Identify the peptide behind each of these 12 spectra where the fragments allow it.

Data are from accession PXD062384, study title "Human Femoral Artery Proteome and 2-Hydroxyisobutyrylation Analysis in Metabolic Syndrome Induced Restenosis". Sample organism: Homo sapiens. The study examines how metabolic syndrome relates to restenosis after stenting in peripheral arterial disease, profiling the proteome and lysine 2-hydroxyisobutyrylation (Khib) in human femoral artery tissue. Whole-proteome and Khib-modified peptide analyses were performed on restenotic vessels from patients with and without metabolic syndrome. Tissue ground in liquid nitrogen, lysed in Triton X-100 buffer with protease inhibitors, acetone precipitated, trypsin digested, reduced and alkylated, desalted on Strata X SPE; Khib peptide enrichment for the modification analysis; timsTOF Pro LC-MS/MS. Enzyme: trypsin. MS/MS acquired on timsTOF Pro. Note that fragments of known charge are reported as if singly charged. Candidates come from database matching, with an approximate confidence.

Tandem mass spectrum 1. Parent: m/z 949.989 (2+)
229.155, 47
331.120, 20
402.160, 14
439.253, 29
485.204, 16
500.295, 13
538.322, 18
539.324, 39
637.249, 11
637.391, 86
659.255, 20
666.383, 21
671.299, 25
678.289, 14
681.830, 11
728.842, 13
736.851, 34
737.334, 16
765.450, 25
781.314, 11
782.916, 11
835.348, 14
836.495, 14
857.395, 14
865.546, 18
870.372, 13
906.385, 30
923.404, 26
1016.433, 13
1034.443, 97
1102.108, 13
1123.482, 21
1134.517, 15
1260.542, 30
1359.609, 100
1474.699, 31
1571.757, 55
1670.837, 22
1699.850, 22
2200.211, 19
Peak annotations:
229.155	y2
865.546	y8
331.120	b3
402.160	b4
835.348	b9
906.385	b10
1034.443	b11
1260.542	b13
1359.609	b14
1571.757	b16
1670.837	b17
485.204	b5-18
659.255	b7-18
1016.433	b11-18
538.322	internal PEVIV
637.391	internal PEVIVV
Suggested sequence: SQDATSSSAAQPEVIVVPL
Estimated confidence: 99%
Other candidates: nothing close
PTMs: none
Elemental formula: C81H135N21O31
Intensity explained: 57%
Cleavages seen: 9 of 18
Taxon: Homo sapiens
Precursor neutral mass: 1897.963 Da

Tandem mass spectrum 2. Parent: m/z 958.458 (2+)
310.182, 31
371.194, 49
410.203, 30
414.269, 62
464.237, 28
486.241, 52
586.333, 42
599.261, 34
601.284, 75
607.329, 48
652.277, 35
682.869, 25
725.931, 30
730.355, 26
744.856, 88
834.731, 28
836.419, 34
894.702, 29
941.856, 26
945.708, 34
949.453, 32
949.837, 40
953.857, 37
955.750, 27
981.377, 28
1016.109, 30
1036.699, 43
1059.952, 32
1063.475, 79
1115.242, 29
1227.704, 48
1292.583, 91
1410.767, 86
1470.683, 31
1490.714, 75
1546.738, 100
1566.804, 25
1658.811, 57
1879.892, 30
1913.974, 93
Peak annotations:
601.284	y5
1063.475	y8
1292.583	y10
744.856	y12^2+
1658.811	y14
371.194	b3
1470.683	y12-18
410.203	b4-18
836.419	b8-17
949.453	p-18^2+
Suggested sequence: EQLGPVTQEFWDN[-17.0265]LEK
Estimated confidence: 35%
Other candidates: other (65%)
Precursor neutral mass: 1914.901 Da

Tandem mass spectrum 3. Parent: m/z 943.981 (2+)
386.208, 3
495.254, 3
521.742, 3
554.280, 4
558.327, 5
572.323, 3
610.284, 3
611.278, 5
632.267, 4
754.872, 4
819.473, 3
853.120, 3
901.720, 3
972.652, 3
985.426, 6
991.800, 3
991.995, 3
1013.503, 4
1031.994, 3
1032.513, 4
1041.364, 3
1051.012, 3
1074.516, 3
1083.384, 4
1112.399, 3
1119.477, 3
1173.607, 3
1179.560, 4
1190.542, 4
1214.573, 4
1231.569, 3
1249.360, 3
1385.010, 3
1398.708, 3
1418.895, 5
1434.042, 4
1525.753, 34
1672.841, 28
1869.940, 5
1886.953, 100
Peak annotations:
495.254	y4
632.267	y5
1525.753	y13
1672.841	y14
558.327	b5
754.872	y13-17^2+
1886.953	p
Suggested sequence: TLFPVVLEQLDDYNAK with a sodium ion in place of a proton (+21.982 Da); the site is not settled
Estimated confidence: 40%
Other candidates: other (60%)
Precursor neutral mass: 1885.947 Da

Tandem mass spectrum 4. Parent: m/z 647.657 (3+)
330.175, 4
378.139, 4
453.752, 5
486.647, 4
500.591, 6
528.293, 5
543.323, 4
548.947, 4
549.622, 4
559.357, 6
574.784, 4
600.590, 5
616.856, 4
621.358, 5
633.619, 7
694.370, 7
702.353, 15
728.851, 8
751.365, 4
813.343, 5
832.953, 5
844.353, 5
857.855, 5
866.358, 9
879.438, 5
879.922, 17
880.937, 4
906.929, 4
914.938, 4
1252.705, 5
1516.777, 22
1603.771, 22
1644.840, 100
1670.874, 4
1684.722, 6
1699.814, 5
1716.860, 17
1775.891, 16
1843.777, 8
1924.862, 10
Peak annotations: none made
Suggested sequence: no peptide assigned
Precursor neutral mass: 1939.949 Da

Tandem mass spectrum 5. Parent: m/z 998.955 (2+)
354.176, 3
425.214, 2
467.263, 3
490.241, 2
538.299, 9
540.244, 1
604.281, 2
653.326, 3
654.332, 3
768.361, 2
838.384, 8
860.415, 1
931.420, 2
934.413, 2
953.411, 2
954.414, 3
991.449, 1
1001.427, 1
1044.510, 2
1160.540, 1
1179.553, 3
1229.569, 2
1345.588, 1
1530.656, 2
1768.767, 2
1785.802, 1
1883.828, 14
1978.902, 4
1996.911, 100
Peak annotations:
490.241	y3
604.281	y4
838.384	y6
953.411	y7
1229.569	y9
1530.656	y12
1883.828	y15
467.263	b4
538.299	b5
653.326	b6
768.361	b7
931.420	b8
1044.510	b9
1768.767	y14-18
1996.911	p
354.176	internal PQQ
425.214	internal PQQA
540.244	internal PQQAN[+0.9840]
Suggested sequence: LPQQAN[+0.9840]DYLN[+0.9840]SFNWER
Estimated confidence: 98%
Other candidates: nothing close
PTMs: deamidation on N6 and deamidation on N10
Elemental formula: C89H125N23O30
Intensity explained: 87%
Cleavages seen: 10 of 15
Taxon: Homo sapiens
Precursor neutral mass: 1995.895 Da

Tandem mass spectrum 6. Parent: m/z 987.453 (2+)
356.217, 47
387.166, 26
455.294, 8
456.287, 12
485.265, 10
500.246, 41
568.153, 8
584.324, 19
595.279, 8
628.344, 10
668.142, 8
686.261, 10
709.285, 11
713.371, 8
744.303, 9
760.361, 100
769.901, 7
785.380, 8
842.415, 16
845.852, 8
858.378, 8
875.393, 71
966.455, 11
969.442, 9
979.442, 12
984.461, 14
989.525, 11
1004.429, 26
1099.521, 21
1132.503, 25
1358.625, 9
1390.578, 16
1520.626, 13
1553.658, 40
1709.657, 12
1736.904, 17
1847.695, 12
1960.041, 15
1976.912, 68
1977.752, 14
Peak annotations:
387.166	y3
500.246	y4
760.361	y6
875.393	y7
1004.429	y8
1132.503	y9
1390.578	y11
356.217	b3
455.294	b4
584.324	b5
713.371	b6
842.415	b7
1099.521	b9
858.378	y7-17
Suggested sequence: IIEVEEEQEDPYLN[-17.0265]DR
Estimated confidence: 70%
Other candidates: other (30%)
Precursor neutral mass: 1972.891 Da

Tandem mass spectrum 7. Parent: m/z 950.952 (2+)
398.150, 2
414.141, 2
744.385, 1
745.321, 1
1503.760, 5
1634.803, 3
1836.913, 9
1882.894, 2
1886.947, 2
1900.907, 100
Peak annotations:
1503.760	y13
1634.803	y14
398.150	b3
745.321	b6
1900.907	p
Suggested sequence: HEMP[+15.9949]PHIYAIADTAYR
Estimated confidence: 15%
Other candidates: HEMPP[+15.9949]HIYAIADTAYR (15%); HEM[+15.9949]PPHIYAIADTAYR (5%); other (65%)
The site of the modification is ambiguous.
Precursor neutral mass: 1899.889 Da

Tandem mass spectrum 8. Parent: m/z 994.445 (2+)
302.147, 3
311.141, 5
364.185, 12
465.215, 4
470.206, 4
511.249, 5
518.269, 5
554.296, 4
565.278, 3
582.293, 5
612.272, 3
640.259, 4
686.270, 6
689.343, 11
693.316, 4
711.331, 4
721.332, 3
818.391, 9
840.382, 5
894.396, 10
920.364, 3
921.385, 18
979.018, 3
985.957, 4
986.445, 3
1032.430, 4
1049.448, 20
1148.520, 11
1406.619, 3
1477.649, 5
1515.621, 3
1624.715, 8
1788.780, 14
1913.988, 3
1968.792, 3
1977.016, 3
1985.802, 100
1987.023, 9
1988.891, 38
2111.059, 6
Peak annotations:
518.269	y4
689.343	y6
818.391	y7
921.385	y8
1049.448	y9
1148.520	y10
1406.619	y12
1477.649	y13
1624.715	y14
894.396	y15^2+
364.185	b3
511.249	b4
582.293	b5
711.331	b6
840.382	b7
1032.430	y9-17
693.316	b6-18
554.296	a5
Suggested sequence: TVYFAEEVQCEGNSFHK
Estimated confidence: 99%
Other candidates: nothing close
PTMs: none
Elemental formula: C88H126N22O29S
Intensity explained: 38%
Cleavages seen: 11 of 16
Taxon: Homo sapiens
Precursor neutral mass: 1986.875 Da

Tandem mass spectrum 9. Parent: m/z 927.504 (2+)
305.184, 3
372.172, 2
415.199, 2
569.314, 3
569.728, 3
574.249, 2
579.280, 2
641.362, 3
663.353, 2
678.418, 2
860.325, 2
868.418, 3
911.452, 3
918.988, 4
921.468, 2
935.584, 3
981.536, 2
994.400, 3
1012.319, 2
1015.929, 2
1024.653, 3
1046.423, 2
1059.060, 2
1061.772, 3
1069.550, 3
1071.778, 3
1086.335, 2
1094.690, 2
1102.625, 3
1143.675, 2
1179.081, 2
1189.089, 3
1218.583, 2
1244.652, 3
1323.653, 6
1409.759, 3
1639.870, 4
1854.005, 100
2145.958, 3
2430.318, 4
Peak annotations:
305.184	y3
678.418	y6
1639.870	y15
641.362	b6
1323.653	b12
918.988	p-17^2+
1854.005	p
Suggested sequence: TLAQLNPESSLFIIASK + a sodium ion in place of a proton (+21.982 Da) (site open)
Estimated confidence: 40%
Other candidates: other (60%)
Precursor neutral mass: 1852.993 Da

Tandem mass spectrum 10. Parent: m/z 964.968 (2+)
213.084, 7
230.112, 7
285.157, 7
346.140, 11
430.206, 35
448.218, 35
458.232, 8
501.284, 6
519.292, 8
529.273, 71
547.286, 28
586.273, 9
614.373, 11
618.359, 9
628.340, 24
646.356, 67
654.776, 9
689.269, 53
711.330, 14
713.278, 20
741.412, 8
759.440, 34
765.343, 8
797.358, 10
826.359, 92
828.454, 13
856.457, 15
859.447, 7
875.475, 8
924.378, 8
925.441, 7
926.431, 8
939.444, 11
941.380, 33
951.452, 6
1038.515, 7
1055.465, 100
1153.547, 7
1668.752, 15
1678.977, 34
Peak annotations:
230.112	y2
1055.465	y10
448.218	b4
547.286	b5
646.356	b6
759.440	b7
213.084	y2-17
941.380	y9-17
430.206	b4-18
529.273	b5-18
628.340	b6-18
856.457	b8-18
519.292	a5
618.359	a6
Suggested sequence: AFQTVVLDPEGDAQIDPN
Estimated confidence: 90%
Other candidates: nothing close
PTMs: none
Elemental formula: C84H129N21O31
Intensity explained: 54%
Cleavages seen: 6 of 17
Taxon: Homo sapiens
Precursor neutral mass: 1927.921 Da

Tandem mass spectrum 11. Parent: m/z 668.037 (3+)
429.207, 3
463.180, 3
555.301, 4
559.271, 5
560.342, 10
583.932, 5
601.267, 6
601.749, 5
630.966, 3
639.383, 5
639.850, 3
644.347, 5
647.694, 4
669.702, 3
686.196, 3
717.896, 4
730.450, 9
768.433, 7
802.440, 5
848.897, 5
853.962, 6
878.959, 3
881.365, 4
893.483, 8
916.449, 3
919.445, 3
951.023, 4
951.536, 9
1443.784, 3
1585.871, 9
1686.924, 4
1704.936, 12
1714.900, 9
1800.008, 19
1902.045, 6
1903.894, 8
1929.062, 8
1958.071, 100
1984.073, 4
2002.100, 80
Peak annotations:
560.342	y6
730.450	y8
802.440	y16^2+
1704.936	y17
951.023	y19^2+
555.301	b11^2+
878.959	b18^2+
1585.871	y16-18
1686.924	y17-18
1800.008	y18-18
2002.100	p
Suggested sequence: TT[-18.0106]LTGLRPGTEYGIGVSAVK
Estimated confidence: 15%
Other candidates: TTLT[-18.0106]GLRPGTEYGIGVSAVK (10%); T[-18.0106]TLTGLRPGTEYGIGVSAVK (5%); other (70%)
The site of the modification is ambiguous.
Precursor neutral mass: 2001.089 Da

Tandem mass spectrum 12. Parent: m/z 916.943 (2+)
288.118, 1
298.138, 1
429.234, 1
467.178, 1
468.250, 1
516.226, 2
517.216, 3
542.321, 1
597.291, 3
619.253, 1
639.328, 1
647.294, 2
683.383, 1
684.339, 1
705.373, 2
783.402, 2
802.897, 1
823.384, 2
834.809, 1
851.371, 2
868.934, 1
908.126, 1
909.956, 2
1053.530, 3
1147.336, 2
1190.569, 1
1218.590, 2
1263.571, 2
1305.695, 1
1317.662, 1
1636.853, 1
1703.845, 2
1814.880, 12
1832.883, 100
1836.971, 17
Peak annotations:
639.328	y5
1218.590	y10
1317.662	y11
802.897	y14^2+
1703.845	y15
516.226	b5
298.138	b3-18
597.291	b6-18
1263.571	b12-18
1832.883	p
Suggested sequence: EVSEAVVDTLESEYLK and a sodium ion in place of a proton (+21.982 Da), position not fixed by the fragments
Estimated confidence: 40%
Other candidates: other (60%)
Precursor neutral mass: 1831.871 Da